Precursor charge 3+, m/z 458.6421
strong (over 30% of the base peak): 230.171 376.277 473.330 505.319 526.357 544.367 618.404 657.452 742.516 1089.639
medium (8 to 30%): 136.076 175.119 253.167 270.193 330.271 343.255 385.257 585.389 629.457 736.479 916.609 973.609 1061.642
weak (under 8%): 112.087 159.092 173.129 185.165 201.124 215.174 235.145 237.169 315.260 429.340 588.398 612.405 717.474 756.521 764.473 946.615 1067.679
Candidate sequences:
1) K(tmt)VSLVLEK(tmt)	moderate, 80%
2) (tmt)-KVSLVLEK(tmt)	very low, 5%
3) something unlisted	very low, 15%
Protein match: Cingulin (CGN, Q9P2M7)
Annotation, assuming the first: tag ion = 230.171 | y_2++ = 253.167 | a_1 = 330.271 | y_1 = 376.277 | a_2 = 429.340 | y_2 = 505.319 | b_3-H2O = 526.357 | b_3 = 544.367 | y_3 = 618.404 | a_4 = 629.457 | b_4 = 657.452 | y_4 = 717.474 | b_5 = 756.521

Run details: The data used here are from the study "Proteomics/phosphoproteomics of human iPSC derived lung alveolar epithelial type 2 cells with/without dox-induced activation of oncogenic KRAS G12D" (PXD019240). The sample under study is from Homo sapiens. The sample: strain: iPSC line with NKX2-1 GFP and SFTPC tdTomato reporters; material: iPSC-derived alveolar epithelial type 2 cells; genotype: doxycycline-inducible KRAS G12D in AAVS1; extract: whole proteome; tmt mix: doxycycline vs vehicle. Digestion protease: trypsin. The instrument used was Q Exactive HF-X. Peaks come from MaxQuant's processed lists, in which most multiply charged fragments are given as 1+.